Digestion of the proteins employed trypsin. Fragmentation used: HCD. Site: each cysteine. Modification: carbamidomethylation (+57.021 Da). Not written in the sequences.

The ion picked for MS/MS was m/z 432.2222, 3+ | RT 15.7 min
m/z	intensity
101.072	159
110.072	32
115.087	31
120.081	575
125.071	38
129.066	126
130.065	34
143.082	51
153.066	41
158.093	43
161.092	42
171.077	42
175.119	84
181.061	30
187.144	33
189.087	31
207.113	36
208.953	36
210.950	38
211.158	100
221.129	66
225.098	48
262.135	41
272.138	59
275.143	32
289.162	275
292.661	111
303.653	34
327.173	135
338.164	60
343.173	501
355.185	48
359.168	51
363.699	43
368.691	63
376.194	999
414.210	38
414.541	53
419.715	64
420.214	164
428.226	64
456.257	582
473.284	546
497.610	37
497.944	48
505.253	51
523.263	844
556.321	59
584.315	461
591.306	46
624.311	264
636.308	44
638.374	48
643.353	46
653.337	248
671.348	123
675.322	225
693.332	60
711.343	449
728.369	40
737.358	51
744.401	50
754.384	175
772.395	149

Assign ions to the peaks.
y1	175.119
y3	289.162
y4	376.194
y5	523.263
y5++	262.135
y6	624.311
y7	711.343
b3	343.173
b4	456.257
b5	584.315
b5++	292.661
b6	671.348
b7	772.395
y1-NH3	158.093
y3-NH3	272.138
y4-NH3	359.168
y5-H2O	505.253
y6-H2O++	303.653
y7-H2O	693.332
b6-H2O	653.337
b6-H2O++	327.173
b7-H2O	754.384
a5	556.321
a6	643.353
a7	744.401
internal ST-CO	161.092
internal ST-H2O	171.077
internal ST	189.087
immonium Q	101.072
immonium F	120.081

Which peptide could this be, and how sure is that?
RADLQSTFSGGR
Certainty: 0.99